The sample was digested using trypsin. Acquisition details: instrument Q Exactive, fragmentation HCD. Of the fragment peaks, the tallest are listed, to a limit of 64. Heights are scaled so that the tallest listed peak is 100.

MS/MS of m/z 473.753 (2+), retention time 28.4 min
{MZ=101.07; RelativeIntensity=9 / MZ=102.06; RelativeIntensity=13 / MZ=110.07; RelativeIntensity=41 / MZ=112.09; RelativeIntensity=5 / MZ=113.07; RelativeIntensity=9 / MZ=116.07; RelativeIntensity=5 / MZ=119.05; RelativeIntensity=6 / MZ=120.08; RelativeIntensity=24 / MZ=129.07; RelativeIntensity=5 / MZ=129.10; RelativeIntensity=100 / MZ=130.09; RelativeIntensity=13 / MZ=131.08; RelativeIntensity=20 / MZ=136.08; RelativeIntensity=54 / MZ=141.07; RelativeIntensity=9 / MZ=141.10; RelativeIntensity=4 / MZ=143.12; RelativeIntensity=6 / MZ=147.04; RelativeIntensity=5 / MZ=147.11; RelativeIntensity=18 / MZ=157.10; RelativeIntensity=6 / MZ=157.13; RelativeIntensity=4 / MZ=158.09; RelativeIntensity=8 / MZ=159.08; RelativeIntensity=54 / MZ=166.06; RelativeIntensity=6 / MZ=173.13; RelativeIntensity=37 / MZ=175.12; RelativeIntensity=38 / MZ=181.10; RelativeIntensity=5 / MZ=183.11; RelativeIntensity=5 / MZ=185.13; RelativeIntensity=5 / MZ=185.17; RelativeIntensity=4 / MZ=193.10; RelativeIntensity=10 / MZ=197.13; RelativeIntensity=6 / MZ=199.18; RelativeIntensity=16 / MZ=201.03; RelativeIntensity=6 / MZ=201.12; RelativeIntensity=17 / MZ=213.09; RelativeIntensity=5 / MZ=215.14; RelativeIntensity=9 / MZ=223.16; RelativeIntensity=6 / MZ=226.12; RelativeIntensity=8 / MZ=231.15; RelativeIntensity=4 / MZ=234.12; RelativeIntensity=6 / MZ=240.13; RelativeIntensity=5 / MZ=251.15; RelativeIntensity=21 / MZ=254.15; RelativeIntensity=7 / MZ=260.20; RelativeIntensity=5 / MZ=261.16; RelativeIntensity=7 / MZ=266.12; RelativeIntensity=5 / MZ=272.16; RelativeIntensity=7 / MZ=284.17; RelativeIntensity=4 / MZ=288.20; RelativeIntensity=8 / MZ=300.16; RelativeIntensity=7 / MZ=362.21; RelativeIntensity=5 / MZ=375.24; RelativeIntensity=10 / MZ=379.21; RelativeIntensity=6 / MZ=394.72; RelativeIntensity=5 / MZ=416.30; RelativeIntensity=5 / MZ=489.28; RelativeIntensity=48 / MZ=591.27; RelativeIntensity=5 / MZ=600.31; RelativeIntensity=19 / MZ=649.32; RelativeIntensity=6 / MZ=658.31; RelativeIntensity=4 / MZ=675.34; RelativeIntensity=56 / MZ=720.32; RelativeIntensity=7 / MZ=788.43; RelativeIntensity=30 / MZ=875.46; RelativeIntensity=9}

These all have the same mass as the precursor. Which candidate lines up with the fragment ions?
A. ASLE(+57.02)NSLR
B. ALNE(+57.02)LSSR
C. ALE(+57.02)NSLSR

(A)
Compare the matched b and y ions: 10 for A, 3 for B and 4 for C.

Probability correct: 90%
Peak assignments: 175.12 -> y1, 288.20 -> y2, 375.24 -> y3, 489.28 -> y4, 675.34 -> y5, 788.43 -> y6, 394.72 -> y6 2+, 875.46 -> y7, 159.08 -> b2, 272.16 -> b3, 158.09 -> y1-NH3, 658.31 -> y5-NH3, 141.07 -> b2-H2O, 254.15 -> b3-H2O, 131.08 -> a2, 112.09 -> imm R-NH3